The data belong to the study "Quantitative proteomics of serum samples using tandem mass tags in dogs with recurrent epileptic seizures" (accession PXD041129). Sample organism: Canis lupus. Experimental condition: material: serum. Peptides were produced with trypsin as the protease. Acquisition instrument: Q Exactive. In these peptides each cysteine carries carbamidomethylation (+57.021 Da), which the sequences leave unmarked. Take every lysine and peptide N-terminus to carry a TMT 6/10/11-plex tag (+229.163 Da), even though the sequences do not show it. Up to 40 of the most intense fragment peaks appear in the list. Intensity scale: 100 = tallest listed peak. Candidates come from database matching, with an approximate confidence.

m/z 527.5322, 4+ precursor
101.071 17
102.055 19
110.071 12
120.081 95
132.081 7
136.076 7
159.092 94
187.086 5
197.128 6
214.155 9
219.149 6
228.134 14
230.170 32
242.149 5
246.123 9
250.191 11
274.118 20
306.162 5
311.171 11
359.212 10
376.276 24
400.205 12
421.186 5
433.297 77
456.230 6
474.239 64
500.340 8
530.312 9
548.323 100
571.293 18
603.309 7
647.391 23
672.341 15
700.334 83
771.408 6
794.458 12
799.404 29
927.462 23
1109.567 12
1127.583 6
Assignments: 376.28: y1 +K, 433.30: y2 +G, 548.32: y3 +D, 647.39: y4 +V, 794.46: y5 +F, 359.21: b1 +E, 474.24: b2 +D, 571.29: b3 +P, 700.33: b4 +E, 799.40: b5 +V, 927.46: b6 +Q, 1127.58: b8 +IS, 530.31: y3-H2O, 456.23: b2-H2O, 1109.57: b8-H2O, 672.34: a4, 771.41: a5, 214.16: int. QI-CO, 228.13: int. VQ, 242.15: int. QI, 246.12: int. SW-CO, 274.12: int. SW, 421.19: int. SWF, 101.07: immonium Q, 102.06: immonium E, 120.08: immonium F, 159.09: immonium W, 230.17: intact tag
Suggested sequence: EDPEVQISWFVDGK, 0.99
Formula: C91[13C]8H149N19[15N]2O29; Monoisotopic mass: 2106.1039 Da; Share of listed intensity explained: 90%; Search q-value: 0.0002; Precursor neutral mass: 2106.100 Da; Order not shown by the fragments: I7-S8